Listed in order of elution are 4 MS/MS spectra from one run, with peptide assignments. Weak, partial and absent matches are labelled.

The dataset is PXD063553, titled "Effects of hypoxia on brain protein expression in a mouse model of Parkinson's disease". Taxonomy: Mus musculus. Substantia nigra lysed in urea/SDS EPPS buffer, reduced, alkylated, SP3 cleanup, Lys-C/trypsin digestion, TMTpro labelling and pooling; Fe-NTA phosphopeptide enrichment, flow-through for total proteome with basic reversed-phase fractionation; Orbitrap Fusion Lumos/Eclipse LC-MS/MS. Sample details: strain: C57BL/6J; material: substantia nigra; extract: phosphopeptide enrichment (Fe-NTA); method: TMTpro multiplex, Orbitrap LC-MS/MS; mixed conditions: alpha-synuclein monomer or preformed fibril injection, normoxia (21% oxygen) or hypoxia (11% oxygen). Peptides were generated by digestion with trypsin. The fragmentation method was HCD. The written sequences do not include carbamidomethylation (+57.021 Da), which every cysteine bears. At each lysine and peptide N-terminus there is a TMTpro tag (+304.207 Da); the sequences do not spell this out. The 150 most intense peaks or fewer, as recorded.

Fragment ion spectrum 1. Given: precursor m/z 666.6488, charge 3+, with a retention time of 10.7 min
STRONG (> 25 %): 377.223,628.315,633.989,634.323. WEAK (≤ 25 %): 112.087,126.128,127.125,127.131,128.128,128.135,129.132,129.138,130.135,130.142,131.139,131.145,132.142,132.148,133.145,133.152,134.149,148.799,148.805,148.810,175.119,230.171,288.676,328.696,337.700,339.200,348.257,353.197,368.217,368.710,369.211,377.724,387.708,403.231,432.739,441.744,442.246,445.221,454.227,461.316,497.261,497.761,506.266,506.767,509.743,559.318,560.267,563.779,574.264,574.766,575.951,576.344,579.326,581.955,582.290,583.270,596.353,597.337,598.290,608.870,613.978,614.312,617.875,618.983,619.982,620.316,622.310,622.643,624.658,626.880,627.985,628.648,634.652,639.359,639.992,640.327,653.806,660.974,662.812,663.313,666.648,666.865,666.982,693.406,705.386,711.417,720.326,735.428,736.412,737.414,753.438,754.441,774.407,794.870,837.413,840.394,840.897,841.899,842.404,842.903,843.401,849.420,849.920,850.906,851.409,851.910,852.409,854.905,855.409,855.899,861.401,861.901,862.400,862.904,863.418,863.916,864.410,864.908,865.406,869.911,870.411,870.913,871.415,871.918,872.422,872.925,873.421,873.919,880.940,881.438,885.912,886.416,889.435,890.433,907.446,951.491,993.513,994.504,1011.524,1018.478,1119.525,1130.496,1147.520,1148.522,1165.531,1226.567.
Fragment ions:
175.119,y1+ +R
403.231,y3+ +VE
328.696,y5++ +PR
753.438,y6+ +P
377.223,y6++
441.744,y7++ +E
1011.524,y8+ +E
506.266,y8++
563.779,y9++ +D
461.316,b1+ +R
576.344,b2+ +D
288.676,b2++
705.386,b3+ +E
353.197,b3++
639.359,y5-NH3+
735.428,y6-H2O+
736.412,y6-NH3+
368.217,y6-H2O++
368.710,y6-NH3++
432.739,y7-H2O++
993.513,y8-H2O+
994.504,y8-NH3+
497.261,y8-H2O++
598.290,y10-H3PO4++
662.812,y11-H3PO4++
720.326,y12-H3PO4++
559.318,b2-NH3+
774.407,b4-H3PO4+
387.708,b4-H3PO4++
889.435,b5-H3PO4+
445.221,b5-H3PO4++
1018.478,b6-H3PO4+
509.743,b6-H3PO4++
1147.520,b7-H3PO4+
574.264,b7-H3PO4++
863.418,b12-H3PO4++
633.989,prec-H3PO4+++
660.974,prec-NH3+++
666.648,prec+++
579.326,internal PPRVE
112.087,immonium R-NH3
126.128,reporter
127.125,reporter
127.131,reporter
128.128,reporter
128.135,reporter
129.132,reporter
129.138,reporter
130.135,reporter
130.142,reporter
131.139,reporter
131.145,reporter
132.142,reporter
132.148,reporter
133.145,reporter
133.152,reporter
134.149,reporter
369.211,y6-NH3++ iso1
377.724,y6++ iso1
442.246,y7++ iso1
497.761,y8-H2O++ iso1
506.767,y8++ iso1
574.766,b7-H3PO4++ iso1
634.323,prec-H3PO4+++ iso1
634.652,prec-H3PO4+++ iso2
663.313,y11-H3PO4++ iso1
666.982,prec+++ iso1
737.414,y6-NH3+ iso1
754.441,y6+ iso1
863.916,b12-H3PO4++ iso1
864.410,b12-H3PO4++ iso2
864.908,b12-H3PO4++ iso3
890.433,b5-H3PO4+ iso1
1148.522,b7-H3PO4+ iso1
Best hit: RDES(+79.97)DEEPPRVER, probability 0.99

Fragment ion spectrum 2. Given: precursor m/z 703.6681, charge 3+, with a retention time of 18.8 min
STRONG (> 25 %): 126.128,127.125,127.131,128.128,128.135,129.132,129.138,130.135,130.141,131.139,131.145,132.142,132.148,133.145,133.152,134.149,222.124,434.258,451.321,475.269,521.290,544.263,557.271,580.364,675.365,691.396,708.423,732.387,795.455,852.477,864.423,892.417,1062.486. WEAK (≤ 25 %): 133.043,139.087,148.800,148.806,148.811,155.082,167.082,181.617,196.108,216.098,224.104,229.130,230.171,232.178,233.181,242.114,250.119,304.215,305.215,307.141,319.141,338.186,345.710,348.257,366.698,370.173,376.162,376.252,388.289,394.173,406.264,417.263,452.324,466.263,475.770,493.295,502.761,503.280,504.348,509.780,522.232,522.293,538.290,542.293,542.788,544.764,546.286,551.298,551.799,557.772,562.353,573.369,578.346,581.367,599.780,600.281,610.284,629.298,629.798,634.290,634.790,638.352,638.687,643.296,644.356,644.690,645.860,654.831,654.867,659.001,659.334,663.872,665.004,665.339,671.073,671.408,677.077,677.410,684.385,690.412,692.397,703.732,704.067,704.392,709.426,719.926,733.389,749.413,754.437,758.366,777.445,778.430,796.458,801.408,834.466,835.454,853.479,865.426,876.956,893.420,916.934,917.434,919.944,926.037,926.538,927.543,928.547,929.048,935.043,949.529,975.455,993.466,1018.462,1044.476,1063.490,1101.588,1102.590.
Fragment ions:
451.321,y1+ +K
580.364,y2+ +E
708.423,y3+ +Q
795.455,y4+ +S
852.477,y5+ +G
949.529,y6+ +P
475.269,y6++
434.258,b1+ +E
521.290,b2+ +S
675.365,b4+ +PG
732.387,b5+ +G
892.417,b6+ +C
993.466,b7+ +T
562.353,y2-H2O+
690.412,y3-H2O+
691.396,y3-NH3+
345.710,y3-H2O++
777.445,y4-H2O+
778.430,y4-NH3+
834.466,y5-H2O+
835.454,y5-NH3+
466.263,y6-H2O++
509.780,y7-H3PO4++
503.280,b2-H2O+
975.455,b7-H2O+
1062.486,b8-H3PO4+
406.264,a1+
493.295,a2+
704.392,a5+
864.423,a6+
155.082,internal PG
216.098,internal SQ
224.104,internal SPG-H2O
242.114,internal SPG
370.173,internal PGSQ
133.043,immonium C(cam)
305.215,whole tag
126.128,reporter
127.125,reporter
127.131,reporter
128.128,reporter
128.135,reporter
129.132,reporter
129.138,reporter
130.135,reporter
130.141,reporter
131.139,reporter
131.145,reporter
132.142,reporter
132.148,reporter
133.145,reporter
133.152,reporter
134.149,reporter
452.324,y1+ iso1
475.770,y6++ iso1
522.293,b2+ iso1
581.367,y2+ iso1
692.397,y3-NH3+ iso1
709.426,y3+ iso1
733.389,b5+ iso1
796.458,y4+ iso1
853.479,y5+ iso1
865.426,a6+ iso1
893.420,b6+ iso1
1063.490,b8-H3PO4+ iso1
Best hit: ESPGGCTS(+79.97)PGSQEK, probability 0.99

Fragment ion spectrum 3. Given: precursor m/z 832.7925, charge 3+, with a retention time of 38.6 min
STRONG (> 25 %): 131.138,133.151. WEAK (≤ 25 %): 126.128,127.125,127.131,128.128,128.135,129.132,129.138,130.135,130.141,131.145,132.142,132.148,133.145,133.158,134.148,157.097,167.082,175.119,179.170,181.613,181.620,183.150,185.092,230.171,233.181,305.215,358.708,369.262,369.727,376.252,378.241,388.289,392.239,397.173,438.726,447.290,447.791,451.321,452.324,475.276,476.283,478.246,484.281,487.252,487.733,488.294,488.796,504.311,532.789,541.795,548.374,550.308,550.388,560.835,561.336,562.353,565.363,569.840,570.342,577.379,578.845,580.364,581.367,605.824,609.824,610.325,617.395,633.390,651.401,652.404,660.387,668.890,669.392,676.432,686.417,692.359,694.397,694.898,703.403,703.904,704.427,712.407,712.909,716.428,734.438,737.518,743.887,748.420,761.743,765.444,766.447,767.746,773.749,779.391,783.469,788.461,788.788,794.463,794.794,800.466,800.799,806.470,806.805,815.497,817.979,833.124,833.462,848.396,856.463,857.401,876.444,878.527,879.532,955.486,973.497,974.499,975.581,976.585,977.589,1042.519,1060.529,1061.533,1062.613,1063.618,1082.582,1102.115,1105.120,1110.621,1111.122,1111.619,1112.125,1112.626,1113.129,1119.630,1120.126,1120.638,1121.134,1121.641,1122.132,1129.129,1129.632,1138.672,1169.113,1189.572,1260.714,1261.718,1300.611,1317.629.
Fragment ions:
451.321,y1+ +K
580.364,y2+ +E
651.401,y3+ +A
765.444,y4+ +N
878.527,y5+ +I
975.581,y6+ +P
488.294,y6++
1062.613,y7+ +S
1260.714,y9+ +PT
737.518,b1+ +K
369.262,b1++
562.353,y2-H2O+
633.390,y3-H2O+
748.420,y4-NH3+
447.290,b3-H3PO4++
1138.672,b6-H3PO4+
569.840,b6-H3PO4++
609.824,b6-H2O++
668.890,b8-H3PO4++
712.407,b9-H3PO4++
305.215,whole tag
126.128,reporter
127.125,reporter
127.131,reporter
128.128,reporter
128.135,reporter
129.132,reporter
129.138,reporter
130.135,reporter
130.141,reporter
131.138,reporter
131.145,reporter
132.142,reporter
132.148,reporter
133.145,reporter
133.151,reporter
133.158,reporter
134.148,reporter
447.791,b3-H3PO4++ iso1
452.324,y1+ iso1
488.796,y6++ iso1
570.342,b6-H3PO4++ iso1
581.367,y2+ iso1
610.325,b6-H2O++ iso1
652.404,y3+ iso1
669.392,b8-H3PO4++ iso1
766.447,y4+ iso1
879.532,y5+ iso1
976.585,y6+ iso1
977.589,y6+ iso2
1063.618,y7+ iso1
Best hit: KSS(+79.97)TGSPTSPINAEK, probability 0.50 or KSSTGS(+79.97)PTSPINAEK, probability 0.35 or KS(+79.97)STGSPTSPINAEK, probability 0.10
The fragments leave the site open.

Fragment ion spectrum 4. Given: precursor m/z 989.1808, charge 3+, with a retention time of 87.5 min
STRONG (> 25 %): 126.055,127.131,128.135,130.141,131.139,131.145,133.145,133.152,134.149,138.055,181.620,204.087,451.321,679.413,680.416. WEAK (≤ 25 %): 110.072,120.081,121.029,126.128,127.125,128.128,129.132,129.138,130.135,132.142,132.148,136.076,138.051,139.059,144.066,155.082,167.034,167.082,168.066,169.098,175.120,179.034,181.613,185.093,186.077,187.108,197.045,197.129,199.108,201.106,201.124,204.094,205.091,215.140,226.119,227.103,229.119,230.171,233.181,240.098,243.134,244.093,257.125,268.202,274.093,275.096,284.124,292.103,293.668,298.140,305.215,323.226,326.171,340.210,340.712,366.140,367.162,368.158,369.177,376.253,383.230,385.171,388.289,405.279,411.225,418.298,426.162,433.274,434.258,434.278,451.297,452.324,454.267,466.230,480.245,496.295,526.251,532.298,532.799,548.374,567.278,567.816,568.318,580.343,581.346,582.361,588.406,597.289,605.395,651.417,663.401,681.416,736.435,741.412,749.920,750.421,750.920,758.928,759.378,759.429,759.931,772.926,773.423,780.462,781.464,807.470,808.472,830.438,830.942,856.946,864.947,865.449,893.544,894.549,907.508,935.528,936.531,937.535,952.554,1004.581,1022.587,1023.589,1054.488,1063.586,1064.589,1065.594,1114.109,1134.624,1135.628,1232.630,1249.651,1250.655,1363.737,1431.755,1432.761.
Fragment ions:
451.321,y1+ +K
582.361,y2+ +M
340.210,y3++ +P
780.462,y4+ +T
893.544,y5+ +L
1022.587,y6+ +E
433.274,b1+ +Q
580.343,b2+ +F
679.413,b3+ +V
807.470,b4+ +Q
935.528,b5+ +Q
1063.586,b6+ +Q
1134.624,b7+ +A
1249.651,b8+ +D
1004.581,y6-H2O+
1232.630,b8-NH3+
1431.755,b10-H3PO4+
405.279,a1+
651.417,a3+
169.098,internal SV-H2O
187.108,internal SV
197.129,internal LT-H2O
199.108,internal TP
201.124,internal DL-CO
215.140,internal LT
229.119,internal DL
243.134,internal EL
257.125,internal QQ
120.081,immonium F
305.215,whole tag
126.128,reporter
127.125,reporter
127.131,reporter
128.128,reporter
128.135,reporter
129.132,reporter
129.138,reporter
130.135,reporter
130.141,reporter
131.139,reporter
131.145,reporter
132.142,reporter
132.148,reporter
133.145,reporter
133.152,reporter
134.149,reporter
340.712,y3++ iso1
434.278,b1+ iso1
452.324,y1+ iso1
581.346,b2+ iso1
680.416,b3+ iso1
681.416,b3+ iso2
781.464,y4+ iso1
808.472,b4+ iso1
894.549,y5+ iso1
936.531,b5+ iso1
937.535,b5+ iso2
1023.589,y6+ iso1
1064.589,b6+ iso1
1065.594,b6+ iso2
1135.628,b7+ iso1
1250.655,b8+ iso1
1432.761,b10-H3PO4+ iso1
Best hit: QFVQQQADLS(+79.97)IDSVELTPMK, probability 0.90 or QFVQQQADLSIDS(+79.97)VELTPMK, probability 0.05
The fragments leave the site open.